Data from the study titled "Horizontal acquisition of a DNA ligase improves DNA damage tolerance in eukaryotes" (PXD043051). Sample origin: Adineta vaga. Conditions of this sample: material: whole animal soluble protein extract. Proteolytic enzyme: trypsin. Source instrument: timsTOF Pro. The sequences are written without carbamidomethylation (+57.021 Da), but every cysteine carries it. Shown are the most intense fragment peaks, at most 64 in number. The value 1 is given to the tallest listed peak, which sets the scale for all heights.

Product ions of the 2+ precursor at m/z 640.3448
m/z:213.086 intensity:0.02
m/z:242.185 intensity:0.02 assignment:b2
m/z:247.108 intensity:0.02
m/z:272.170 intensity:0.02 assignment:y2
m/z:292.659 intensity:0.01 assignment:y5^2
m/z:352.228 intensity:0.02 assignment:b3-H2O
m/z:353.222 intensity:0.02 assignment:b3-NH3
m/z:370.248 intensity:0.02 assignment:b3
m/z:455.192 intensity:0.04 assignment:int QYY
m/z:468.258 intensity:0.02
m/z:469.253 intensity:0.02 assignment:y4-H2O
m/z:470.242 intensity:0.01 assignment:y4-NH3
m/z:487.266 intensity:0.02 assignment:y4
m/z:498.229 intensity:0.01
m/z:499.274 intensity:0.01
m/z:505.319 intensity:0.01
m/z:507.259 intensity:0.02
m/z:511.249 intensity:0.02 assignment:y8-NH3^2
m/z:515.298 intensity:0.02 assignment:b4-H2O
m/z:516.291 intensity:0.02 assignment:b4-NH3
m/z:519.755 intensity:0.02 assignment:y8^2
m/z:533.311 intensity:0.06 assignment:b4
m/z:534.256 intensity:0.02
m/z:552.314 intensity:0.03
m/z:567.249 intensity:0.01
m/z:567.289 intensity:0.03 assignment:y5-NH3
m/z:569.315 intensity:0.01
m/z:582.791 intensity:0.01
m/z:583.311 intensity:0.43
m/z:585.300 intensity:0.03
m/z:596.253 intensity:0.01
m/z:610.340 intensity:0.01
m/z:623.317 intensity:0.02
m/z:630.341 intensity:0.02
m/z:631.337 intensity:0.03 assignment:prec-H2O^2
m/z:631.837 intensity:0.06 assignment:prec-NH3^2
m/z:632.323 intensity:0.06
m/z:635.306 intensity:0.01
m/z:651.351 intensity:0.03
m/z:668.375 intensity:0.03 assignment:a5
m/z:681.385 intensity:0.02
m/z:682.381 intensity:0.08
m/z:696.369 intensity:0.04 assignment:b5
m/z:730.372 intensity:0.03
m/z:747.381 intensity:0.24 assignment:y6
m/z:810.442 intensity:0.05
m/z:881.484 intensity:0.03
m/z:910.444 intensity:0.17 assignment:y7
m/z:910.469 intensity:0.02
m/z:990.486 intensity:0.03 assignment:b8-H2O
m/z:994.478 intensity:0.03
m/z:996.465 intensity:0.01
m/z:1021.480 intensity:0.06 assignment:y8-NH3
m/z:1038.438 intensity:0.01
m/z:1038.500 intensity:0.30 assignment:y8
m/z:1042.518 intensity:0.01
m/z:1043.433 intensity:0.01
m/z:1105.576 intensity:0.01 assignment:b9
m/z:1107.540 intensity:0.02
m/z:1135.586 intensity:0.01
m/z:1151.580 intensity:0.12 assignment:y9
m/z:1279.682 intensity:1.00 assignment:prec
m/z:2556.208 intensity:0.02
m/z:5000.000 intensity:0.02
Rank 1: KLQYYPNTPR, 0.99
Modifications: none | Precursor mass error: +2.3 ppm | Matched intensity: 67% | Bond coverage: 8 of 9 | Measured neutral mass: 1278.675 Da